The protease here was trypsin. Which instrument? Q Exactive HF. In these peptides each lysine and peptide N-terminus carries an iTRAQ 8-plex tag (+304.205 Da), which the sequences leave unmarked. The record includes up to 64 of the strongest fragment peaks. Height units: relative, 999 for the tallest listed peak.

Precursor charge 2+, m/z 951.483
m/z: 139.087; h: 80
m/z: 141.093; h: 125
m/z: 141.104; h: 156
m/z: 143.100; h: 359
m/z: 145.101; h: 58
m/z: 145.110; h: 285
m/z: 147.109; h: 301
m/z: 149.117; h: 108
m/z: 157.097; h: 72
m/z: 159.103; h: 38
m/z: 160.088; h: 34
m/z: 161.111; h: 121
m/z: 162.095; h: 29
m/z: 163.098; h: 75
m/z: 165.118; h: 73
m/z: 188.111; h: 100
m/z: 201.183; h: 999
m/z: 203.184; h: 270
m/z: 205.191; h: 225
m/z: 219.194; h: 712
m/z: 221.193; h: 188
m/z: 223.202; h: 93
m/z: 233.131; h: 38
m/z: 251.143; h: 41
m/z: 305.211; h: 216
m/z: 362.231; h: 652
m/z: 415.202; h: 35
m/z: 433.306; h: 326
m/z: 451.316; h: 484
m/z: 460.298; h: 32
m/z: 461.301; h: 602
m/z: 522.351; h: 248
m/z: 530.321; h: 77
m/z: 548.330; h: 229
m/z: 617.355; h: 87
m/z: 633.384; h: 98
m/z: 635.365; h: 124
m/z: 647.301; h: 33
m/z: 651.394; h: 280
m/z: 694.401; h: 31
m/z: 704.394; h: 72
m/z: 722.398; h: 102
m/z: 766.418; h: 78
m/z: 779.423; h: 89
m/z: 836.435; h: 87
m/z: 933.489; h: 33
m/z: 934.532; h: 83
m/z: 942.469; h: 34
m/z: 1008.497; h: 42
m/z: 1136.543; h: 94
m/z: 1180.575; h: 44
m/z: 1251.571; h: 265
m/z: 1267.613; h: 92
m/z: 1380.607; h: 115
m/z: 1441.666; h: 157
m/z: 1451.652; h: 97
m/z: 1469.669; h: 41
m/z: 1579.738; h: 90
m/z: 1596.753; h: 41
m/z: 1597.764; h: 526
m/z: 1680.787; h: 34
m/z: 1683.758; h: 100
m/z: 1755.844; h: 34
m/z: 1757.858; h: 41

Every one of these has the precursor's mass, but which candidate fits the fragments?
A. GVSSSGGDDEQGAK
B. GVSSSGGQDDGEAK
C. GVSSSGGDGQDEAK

Answer: C

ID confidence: firm
Ion assignments:
- 362.23: b1+
- 461.30: b2+
- 451.32: y1+
- 433.31: a2+
- 651.39: y3+
- 1251.57: b11+
- 522.35: y2+
- 548.33: b3+
- 305.21: whole tag
- 1441.67: y12+
- 635.37: b4+
- 1380.61: b12+
- 722.40: b5+
- 633.38: y3-H2O+
- 1451.65: b13+
- 1136.54: b10+
- 1267.61: y10+
- 779.42: b6+
- 617.36: b4-H2O+
- 836.44: b7+
- 766.42: y4+
- 530.32: b3-H2O+
- 704.39: b5-H2O+
- 1180.58: y9+
- 1008.50: b9+
- 942.47: precursor-H2O++
- 933.49: y6-H2O+
- 694.40: a5+